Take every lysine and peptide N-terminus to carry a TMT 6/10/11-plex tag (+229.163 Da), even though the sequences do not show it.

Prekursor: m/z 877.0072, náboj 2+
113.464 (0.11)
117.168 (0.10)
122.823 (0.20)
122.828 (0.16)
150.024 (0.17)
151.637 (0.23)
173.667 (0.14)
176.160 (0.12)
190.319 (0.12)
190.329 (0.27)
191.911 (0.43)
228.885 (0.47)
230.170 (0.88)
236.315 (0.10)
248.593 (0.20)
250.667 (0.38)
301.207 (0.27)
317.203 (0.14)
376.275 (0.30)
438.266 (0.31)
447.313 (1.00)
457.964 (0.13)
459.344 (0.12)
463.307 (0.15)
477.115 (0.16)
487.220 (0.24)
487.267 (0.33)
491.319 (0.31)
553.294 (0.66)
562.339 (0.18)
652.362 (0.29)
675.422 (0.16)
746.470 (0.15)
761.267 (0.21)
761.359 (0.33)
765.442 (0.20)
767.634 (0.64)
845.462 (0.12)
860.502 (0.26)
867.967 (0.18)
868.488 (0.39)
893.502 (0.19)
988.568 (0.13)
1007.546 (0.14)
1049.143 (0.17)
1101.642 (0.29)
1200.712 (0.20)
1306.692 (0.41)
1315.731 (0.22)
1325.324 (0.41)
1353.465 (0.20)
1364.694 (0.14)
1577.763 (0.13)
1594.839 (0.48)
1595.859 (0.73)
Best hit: AHDVIQNALDAK (prob. 99%)
Calculated monoisotopic mass: 1751.9936 Da
Precursor error: +3.6 ppm
Share of listed intensity explained: 43%
Cleavages seen: 11 of 11
Neutral mass: 1752.000 Da
Fragment annotation:
  230.170 intact tag
  301.207 b1
  376.275 y1
  438.266 b2
  447.313 y2
  553.294 b3
  562.339 y3
  652.362 b4
  675.422 y4
  765.442 b5
  860.502 y6
  868.488 parent-NH3++
  893.502 b6
  988.568 y7
  1007.546 b7
  1101.642 y8
  1200.712 y9
  1306.692 b10
  1315.731 y10

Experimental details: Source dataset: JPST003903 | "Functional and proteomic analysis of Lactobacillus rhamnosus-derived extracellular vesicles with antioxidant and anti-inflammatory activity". The sample was obtained from Lacticaseibacillus rhamnosus. Experimental condition: strain: BS-Pro-8 (KCTC 15876BP); material: bacterial vesicles (extracellular vesicles and cell-derived vesicles, pooled); method: TMT 6-plex, nano-LC C18, Orbitrap Exploris 480; tmt channels: extracellular vesicles and cell-derived vesicles. The proteins underwent trypsin digestion. Method used for fragmentation: HCD.